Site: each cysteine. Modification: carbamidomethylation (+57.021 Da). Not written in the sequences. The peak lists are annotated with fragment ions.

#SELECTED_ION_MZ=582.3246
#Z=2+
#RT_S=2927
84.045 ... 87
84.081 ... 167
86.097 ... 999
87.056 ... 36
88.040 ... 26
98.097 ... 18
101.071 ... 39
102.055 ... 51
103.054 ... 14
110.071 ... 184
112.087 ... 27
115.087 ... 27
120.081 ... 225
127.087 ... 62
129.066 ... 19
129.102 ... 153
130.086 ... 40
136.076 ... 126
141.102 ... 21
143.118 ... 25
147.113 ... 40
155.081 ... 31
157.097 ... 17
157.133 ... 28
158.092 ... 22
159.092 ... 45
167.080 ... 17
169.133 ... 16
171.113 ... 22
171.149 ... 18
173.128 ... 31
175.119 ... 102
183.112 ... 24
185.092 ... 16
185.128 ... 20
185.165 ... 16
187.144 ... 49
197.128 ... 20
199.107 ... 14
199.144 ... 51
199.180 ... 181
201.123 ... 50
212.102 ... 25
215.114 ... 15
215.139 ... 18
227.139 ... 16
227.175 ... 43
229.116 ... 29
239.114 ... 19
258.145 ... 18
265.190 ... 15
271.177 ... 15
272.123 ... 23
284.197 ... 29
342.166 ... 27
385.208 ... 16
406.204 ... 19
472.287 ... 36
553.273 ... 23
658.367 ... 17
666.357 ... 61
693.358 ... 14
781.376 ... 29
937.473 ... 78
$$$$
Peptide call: unknown

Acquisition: Digestion enzyme: trypsin. For these spectra the fragmentation method was HCD.